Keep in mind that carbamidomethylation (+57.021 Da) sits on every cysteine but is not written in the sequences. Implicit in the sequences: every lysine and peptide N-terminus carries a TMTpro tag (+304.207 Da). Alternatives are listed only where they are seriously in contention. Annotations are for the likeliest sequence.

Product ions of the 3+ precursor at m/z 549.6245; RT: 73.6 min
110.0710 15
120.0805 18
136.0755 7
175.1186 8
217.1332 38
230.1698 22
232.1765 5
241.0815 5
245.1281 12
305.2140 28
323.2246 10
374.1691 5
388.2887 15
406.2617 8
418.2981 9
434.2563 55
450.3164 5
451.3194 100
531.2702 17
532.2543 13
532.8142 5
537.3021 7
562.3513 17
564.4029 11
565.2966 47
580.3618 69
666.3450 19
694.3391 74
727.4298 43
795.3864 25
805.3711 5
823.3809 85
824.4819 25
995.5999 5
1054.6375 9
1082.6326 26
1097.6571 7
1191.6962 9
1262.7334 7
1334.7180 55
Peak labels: F immonium at 120.0805; int(PF-CO) at 217.1332; int(PF) at 245.1281; whole tag at 305.2140; int(EPF) at 374.1691; a1 at 406.2617; b1 at 434.2563; y1 at 451.3194; a2 at 537.3021; y2-H2O at 562.3513; b2 at 565.2966; y2 at 580.3618; a3 at 666.3450; b3 at 694.3391; y3 at 727.4298; a4 at 795.3864; b4-H2O at 805.3711; b4 at 823.3809; y4 at 824.4819
Top candidate: EMEEPFEK, probability 99%
PTMs: only the fixed ones | Molecular formula: C61[13C]14H117N11[15N]4O23S | Calculated monoisotopic mass: 1645.8519 Da | Backbone bonds with an ion: 7 of 7 | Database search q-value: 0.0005 | Protein match: Adenylosuccinate lyase (Adsl, P54822) | Observed mass: 1645.852 Da | Stretches of unproven order: none

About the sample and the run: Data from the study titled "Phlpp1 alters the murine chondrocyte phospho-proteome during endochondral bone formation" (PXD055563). The origin of the sample is Mus musculus. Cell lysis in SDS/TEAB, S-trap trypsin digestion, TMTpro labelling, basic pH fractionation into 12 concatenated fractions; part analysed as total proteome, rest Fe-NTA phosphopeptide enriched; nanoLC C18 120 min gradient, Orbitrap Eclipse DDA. Conditions of this sample: material: chondrocytes; extract: total protein (unenriched); fraction: 03. Peptides were generated by digestion with trypsin.